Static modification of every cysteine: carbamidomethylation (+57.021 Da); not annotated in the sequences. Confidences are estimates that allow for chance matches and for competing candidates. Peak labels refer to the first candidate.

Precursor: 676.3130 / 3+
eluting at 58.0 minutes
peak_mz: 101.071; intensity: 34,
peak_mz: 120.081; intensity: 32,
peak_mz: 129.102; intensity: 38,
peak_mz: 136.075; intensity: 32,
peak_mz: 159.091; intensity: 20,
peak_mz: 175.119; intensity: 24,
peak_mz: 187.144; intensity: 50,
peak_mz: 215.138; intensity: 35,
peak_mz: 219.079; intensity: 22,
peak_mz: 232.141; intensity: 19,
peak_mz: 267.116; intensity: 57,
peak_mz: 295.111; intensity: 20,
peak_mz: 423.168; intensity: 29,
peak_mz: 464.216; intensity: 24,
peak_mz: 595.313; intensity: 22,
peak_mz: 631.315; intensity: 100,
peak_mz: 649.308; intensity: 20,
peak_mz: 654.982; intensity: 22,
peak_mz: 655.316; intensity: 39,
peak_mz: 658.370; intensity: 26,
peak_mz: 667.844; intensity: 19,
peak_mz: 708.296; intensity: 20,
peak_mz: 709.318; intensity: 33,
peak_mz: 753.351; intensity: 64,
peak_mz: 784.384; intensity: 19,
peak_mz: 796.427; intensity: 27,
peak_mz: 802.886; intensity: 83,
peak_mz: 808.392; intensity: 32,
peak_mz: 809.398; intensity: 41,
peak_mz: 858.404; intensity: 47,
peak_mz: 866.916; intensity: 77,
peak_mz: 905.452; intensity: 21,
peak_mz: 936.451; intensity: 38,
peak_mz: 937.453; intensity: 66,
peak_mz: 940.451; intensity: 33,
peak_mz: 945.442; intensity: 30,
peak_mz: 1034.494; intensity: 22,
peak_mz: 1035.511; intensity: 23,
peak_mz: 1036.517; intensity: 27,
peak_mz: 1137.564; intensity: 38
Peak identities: immonium Q at 101.071, immonium F at 120.081, immonium Y at 136.075, y1 at 175.119, y2 at 232.141, a2 at 267.116, b2 at 295.111, b3 at 423.168, y11^2 at 631.315, parent-64^3 at 654.982, parent-64^3 isotope at 655.316, y13^2 at 753.351, y14^2 at 802.886, y15-17^2 at 858.404, y15^2 at 866.916, y16^2 at 940.451, y9 at 1034.494
Suggested sequence: M(ox)FQVEDARPYAENVEGR (0.99)
PTMs: oxidation on M1
Mass error: -2.1 ppm
Residues whose order the peaks leave open: E5-D6, A7-R8, P9-E15

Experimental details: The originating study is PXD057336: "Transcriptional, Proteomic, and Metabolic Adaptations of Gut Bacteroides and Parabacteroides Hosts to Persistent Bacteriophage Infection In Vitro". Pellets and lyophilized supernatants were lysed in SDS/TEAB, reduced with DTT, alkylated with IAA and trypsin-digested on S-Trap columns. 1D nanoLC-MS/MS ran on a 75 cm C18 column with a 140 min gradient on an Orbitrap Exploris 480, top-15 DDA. Enzymatic digestion was performed using trypsin. Instrument: Orbitrap Exploris 480, HCD.